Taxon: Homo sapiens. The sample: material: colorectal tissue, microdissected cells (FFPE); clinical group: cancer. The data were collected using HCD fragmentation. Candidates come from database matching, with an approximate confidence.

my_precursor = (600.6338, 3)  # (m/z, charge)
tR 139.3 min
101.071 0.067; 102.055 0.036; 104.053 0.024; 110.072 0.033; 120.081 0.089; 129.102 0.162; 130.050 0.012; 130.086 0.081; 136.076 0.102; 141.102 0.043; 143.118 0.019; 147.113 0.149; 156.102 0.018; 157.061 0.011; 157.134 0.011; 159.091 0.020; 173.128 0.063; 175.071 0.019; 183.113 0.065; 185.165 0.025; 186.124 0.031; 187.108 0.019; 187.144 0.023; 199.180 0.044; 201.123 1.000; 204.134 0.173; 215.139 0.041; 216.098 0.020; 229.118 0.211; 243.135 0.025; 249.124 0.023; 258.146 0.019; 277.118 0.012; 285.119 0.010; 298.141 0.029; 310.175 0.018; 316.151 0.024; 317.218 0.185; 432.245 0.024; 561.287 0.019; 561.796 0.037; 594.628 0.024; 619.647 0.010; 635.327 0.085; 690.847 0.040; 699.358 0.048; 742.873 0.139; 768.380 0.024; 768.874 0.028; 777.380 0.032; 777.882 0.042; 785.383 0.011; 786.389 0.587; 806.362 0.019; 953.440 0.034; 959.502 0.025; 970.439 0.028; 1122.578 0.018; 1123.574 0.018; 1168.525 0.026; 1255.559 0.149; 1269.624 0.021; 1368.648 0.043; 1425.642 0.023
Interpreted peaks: 101.071 immonium Q; 102.055 immonium E; 120.081 immonium F; 129.102 y1-H2O; 130.086 y1-NH3; 136.076 immonium Y; 147.113 y1; 157.061 int SS-H2O; 175.071 int SS; 186.124 y2-H2O; 187.108 y2-NH3; 201.123 a2; 204.134 y2; 216.098 int SQ; 229.118 b2; 298.141 b3-H2O; 316.151 b3; 317.218 y3; 432.245 y4; 561.287 y5; 561.796 y9++; 594.628 p-H2O+++; 635.327 y10++; 690.847 y11-NH3++; 699.358 y11++; 742.873 y12++; 777.380 y13-H2O++; 777.882 y13-NH3++; 786.389 y13++; 1122.578 y9; 1123.574 y9 isotope; 1368.648 b11
Proposed peptide: DLSSQFYLREEDIGK
Probability: 99%
Modifications: none | Formula: C79H122N20O28 | Monoisotopic mass: 1798.8737 Da | Precursor mass error: +3.2 ppm | Matched intensity: 79% | Protein: Ubiquitin-like modifier-activating enzyme 1 (UBA1, P22314) | Protein positions: 111-125 | Organism: Homo sapiens | Measured neutral mass: 1798.880 Da | Order not fixed by the main ion series: D1-L2, Y7-E10